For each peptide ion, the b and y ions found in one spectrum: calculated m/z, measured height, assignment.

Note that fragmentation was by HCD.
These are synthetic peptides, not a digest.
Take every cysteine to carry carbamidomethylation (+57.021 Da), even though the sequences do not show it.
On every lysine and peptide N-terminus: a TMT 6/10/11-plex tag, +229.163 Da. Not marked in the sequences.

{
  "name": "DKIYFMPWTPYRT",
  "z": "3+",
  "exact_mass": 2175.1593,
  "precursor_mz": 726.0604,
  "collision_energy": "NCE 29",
  "mzs": [408.273, 460.735, 489.805, 563.339, 628.859, 920.462],
  "intensities": [333, 167, 500, 833, 1000, 667],
  "ion": ["b_3^2", "y_7^2", "b_4^2", "b_5^2", "b_6^2", "y_7"]
}

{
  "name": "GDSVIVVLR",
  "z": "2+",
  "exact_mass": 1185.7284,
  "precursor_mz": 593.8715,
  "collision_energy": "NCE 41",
  "mzs": [175.119, 287.192, 288.203, 387.271, 402.219, 486.340, 489.251, 588.319, 599.424, 698.492, 701.403, 785.524, 800.472, 899.540, 900.551],
  "intensities": [880, 30, 90, 50, 220, 50, 220, 800, 40, 40, 1000, 330, 510, 120, 90],
  "ion": ["y_1", "b_1", "y_2", "y_3", "b_2", "y_4", "b_3", "b_4", "y_5", "y_6", "b_5", "y_7", "b_6", "b_7", "y_8"]
}

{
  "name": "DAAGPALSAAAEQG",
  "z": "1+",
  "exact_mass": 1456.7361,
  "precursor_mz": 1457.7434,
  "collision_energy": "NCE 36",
  "mzs": [345.197, 416.234, 487.271, 544.293, 641.346, 712.383, 825.467, 912.499, 983.536, 1054.573],
  "intensities": [530, 530, 720, 670, 230, 1000, 490, 410, 280, 140],
  "ion": ["b_1", "b_2", "b_3", "b_4", "b_5", "b_6", "b_7", "b_8", "b_9", "b_10"]
}

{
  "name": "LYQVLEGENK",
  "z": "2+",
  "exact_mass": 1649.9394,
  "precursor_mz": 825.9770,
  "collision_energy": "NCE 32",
  "mzs": [343.254, 376.276, 490.319, 506.318, 619.361, 634.376, 654.854, 676.383, 733.445, 805.425, 846.529, 918.509, 975.571, 1017.578, 1032.593, 1145.636, 1161.635, 1275.678, 1308.700],
  "intensities": [980, 410, 520, 610, 120, 1000, 20, 910, 810, 620, 540, 870, 580, 450, 100, 340, 240, 120, 590],
  "ion": ["b_1", "y_1", "y_2", "b_2", "y_3", "b_3", "y_9^2", "y_4", "b_4", "y_5", "b_5", "y_6", "b_6", "y_7", "b_7", "y_8", "b_8", "b_9", "y_9"]
}

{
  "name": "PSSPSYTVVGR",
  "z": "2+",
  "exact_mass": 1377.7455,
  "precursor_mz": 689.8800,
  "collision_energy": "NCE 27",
  "mzs": [175.119, 232.140, 331.209, 414.255, 430.277, 501.287, 685.372, 848.435, 878.473, 949.483, 965.505, 1048.551, 1052.537, 1147.620, 1204.641],
  "intensities": [760, 220, 210, 550, 170, 810, 270, 220, 1000, 270, 360, 430, 220, 260, 250],
  "ion": ["y_1", "y_2", "y_3", "b_2", "y_4", "b_3", "b_5", "b_6", "y_8", "b_7", "y_9", "b_8", "y_10", "b_9", "b_10"]
}

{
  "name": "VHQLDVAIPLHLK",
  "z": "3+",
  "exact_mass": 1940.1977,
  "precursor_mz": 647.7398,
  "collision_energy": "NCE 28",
  "mzs": [313.713, 329.239, 354.224, 370.255, 376.276, 411.737, 418.781, 461.271, 475.323, 489.360, 496.790, 553.332, 560.376, 594.356, 601.858, 626.419, 726.930, 739.503, 783.472, 822.467, 836.556, 921.536, 992.573, 1105.657],
  "intensities": [300, 25, 25, 25, 175, 275, 850, 400, 75, 225, 1000, 150, 75, 25, 25, 150, 50, 50, 25, 50, 425, 25, 100, 175],
  "ion": ["y_3^2", "b_1", "b_4^2", "y_4^2", "y_1", "b_5^2", "y_5^2", "b_6^2", "y_6^2", "y_2", "b_7^2", "b_8^2", "y_8^2", "b_3", "b_9^2", "y_3", "b_11^2", "y_4", "b_12^2", "b_5", "y_5", "b_6", "b_7", "b_8"]
}